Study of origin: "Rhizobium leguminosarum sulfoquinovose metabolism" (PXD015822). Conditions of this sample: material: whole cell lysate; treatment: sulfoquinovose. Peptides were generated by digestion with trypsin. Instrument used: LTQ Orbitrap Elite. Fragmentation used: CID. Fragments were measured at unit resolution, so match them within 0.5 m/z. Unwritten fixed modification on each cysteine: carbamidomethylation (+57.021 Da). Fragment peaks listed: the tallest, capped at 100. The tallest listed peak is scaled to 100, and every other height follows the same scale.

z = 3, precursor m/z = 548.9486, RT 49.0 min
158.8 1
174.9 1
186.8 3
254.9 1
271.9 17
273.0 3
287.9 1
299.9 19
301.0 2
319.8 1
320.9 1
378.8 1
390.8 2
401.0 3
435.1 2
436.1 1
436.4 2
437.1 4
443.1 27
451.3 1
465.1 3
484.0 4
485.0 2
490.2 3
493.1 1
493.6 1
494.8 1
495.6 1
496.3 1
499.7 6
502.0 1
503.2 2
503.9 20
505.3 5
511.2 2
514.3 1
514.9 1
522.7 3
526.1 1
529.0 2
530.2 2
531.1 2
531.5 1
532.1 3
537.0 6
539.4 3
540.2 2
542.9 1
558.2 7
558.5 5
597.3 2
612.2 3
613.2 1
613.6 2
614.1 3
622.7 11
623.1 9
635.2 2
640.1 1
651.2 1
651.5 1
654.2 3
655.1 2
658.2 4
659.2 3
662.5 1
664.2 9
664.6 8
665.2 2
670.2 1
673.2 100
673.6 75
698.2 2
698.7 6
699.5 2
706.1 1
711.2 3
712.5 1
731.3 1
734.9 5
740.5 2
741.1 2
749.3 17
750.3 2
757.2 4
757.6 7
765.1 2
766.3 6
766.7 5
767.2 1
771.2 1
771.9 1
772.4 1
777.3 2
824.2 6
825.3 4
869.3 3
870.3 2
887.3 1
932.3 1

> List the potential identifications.
LWTEADRDEQLIR (0.99)

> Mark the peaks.
y8++ = 522.7; y11++ +TEA = 673.2; b2 +LW = 299.9; y10++ or b10++ = 622.7

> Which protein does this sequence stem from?
Oxygen-dependent coproporphyrinogen-III oxidase (hemF, B5ZY73, Rhizobium leguminosarum), residues 252 to 264; the same sequence is also encoded elsewhere (other genes: 1).